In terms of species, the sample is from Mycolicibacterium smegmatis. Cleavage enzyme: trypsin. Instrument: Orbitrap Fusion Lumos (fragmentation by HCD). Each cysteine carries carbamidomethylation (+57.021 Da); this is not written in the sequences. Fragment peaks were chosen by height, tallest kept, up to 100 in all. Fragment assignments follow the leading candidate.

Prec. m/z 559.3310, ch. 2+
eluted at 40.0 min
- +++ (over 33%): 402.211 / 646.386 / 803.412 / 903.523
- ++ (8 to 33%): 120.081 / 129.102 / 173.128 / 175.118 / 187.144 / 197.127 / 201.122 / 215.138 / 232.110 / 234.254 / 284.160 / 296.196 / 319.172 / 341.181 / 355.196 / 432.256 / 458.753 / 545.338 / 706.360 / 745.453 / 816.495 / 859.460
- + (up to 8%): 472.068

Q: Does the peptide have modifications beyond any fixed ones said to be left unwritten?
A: Modifications to report: none.

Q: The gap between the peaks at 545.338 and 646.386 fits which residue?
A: Observed difference: 101.048. Matching residue: threonine (T). Residue mass: 101.048.

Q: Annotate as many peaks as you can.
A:
175.118  y1
319.172  y3
432.256  y4
545.338  y5
646.386  y6
745.453  y7
816.495  y8
903.523  y9
215.138  b2
197.127  b2-H2O
284.160  b3-H2O
355.196  b4-H2O
187.144  a2
173.128  internal VT-CO
201.122  internal VT

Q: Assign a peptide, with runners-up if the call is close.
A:
#1 LTSAVTLLSGR | 0.99

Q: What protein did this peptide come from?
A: Serine/threonine-protein kinase PknG (pknG, A0QQK3), residues 651 to 661.